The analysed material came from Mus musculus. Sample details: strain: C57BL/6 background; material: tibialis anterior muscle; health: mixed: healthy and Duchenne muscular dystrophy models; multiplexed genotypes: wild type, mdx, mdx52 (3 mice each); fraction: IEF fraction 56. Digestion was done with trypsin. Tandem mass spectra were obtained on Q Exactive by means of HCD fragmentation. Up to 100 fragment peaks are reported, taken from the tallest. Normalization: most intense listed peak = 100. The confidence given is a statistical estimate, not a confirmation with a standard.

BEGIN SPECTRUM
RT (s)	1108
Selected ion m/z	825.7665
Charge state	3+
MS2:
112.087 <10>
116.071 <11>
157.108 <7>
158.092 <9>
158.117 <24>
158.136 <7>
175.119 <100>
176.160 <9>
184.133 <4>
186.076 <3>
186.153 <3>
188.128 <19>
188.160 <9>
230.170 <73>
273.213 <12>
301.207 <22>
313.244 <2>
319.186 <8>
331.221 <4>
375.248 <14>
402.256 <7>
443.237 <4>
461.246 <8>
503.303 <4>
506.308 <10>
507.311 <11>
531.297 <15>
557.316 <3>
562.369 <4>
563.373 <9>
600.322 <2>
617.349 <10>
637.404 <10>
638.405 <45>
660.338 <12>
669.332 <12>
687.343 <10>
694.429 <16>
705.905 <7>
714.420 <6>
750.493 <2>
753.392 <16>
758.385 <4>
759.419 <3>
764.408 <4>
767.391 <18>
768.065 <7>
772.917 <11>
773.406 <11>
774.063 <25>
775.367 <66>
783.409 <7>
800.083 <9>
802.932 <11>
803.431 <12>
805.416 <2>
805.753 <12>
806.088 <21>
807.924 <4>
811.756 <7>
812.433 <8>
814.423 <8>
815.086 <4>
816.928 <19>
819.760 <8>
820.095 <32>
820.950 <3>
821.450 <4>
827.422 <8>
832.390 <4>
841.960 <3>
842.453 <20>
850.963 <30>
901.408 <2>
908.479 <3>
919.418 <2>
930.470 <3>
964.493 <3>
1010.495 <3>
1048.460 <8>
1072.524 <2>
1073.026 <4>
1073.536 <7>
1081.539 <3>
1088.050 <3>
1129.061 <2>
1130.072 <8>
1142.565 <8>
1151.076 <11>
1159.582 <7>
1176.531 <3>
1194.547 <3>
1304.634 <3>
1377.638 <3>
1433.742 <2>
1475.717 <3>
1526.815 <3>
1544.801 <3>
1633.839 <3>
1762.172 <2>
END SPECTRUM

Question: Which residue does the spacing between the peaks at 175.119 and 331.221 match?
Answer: Between the peaks lies a gap of 156.102, matching arginine (R), for which the residue mass is 156.101.

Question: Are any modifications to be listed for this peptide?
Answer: Yes. What should be reported: a TMT 6/10/11-plex tag on the N-terminus and a TMT 6/10/11-plex tag on K10.

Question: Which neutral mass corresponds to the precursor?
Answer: 2474.278 Da, where the mass equals 3 times (m/z − 1.00728).

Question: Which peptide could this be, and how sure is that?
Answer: (+229.16)-ATEEDGSEQK(+229.16)VPEATNRR, secure, 99%

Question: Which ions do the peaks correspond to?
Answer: 175.119 [y1] | 331.221 [y2] | 617.349 [y5] | 714.420 [y10++] | 850.963 [y13++] | 908.479 [y14++] | 1088.050 [y17++] | 301.207 [b1] | 402.256 [b2] | 531.297 [b3] | 660.338 [b4] | 775.367 [b5] | 832.390 [b6] | 919.418 [b7] | 1048.460 [b8] | 1176.531 [b9] | 767.391 [b10++] | 816.928 [b11++] | 1073.026 [b16++] | 1151.076 [b17++] | 157.108 [y1-H2O] | 158.092 [y1-NH3] | 600.322 [y5-NH3] | 705.905 [y10-NH3++] | 841.960 [y13-H2O++] | 842.453 [y13-NH3++] | 964.493 [y15-NH3++] | 901.408 [b7-H2O] | 758.385 [b10-H2O++] | 807.924 [b11-H2O++] | 1142.565 [b17-NH3++] | 273.213 [a1] | 503.303 [a3] | 819.760 [precursor-H2O+++] | 820.095 [precursor-NH3+++] | 443.237 [internal ATNR] | 669.332 [internal PEATNR] | 112.087 [imm. R-NH3] | 230.170 [tag ion] | 1073.536 [b16++ iso1]